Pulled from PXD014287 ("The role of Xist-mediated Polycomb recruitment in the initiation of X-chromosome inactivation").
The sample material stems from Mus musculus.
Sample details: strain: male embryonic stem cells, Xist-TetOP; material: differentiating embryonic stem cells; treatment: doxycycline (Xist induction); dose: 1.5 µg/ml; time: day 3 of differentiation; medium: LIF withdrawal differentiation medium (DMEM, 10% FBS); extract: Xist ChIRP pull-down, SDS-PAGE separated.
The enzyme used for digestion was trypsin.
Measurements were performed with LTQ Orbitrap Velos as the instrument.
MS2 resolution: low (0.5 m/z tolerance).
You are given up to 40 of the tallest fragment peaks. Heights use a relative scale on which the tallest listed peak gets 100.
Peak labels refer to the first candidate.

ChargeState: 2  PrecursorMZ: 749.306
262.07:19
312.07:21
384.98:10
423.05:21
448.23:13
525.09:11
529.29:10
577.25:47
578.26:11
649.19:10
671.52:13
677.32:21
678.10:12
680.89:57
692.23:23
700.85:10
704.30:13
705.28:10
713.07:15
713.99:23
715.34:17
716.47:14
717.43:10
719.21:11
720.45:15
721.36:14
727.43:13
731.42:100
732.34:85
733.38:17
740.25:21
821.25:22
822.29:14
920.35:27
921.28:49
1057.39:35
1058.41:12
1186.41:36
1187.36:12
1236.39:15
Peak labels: {"262.07": "y2 +SR", "448.23": "y4 +GE", "577.25": "y5 +E", "692.23": "y6 +D", "821.25": "y7 +E", "920.35": "y8 +V", "1057.39": "y9 +H", "529.29": "y9²⁺", "1186.41": "y10 +E", "680.89": "y11²⁺ +C(pam)", "312.07": "b2 +HC(pam)", "677.32": "b5 +EHV", "921.28": "b7 +ED", "1236.39": "b10 +EGE", "423.05": "b3-H2O", "649.19": "a5", "740.25": "precursor-H2O²⁺", "822.29": "y7 13C", "1058.41": "y9 13C", "1187.36": "y10 13C"}
ID: HC(pam)EHVEDEGESR 0.99
Modified residues: propionamide on C2
Matched intensity: 53%
Cleavages seen: 9 of 11
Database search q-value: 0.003
Protein match: Acetyl-CoA carboxylase 1 (Acaca, Q5SWU9)
Peptide ends: one end was not made by the enzyme
Residues whose order the peaks leave open: G9-E10, S11-R12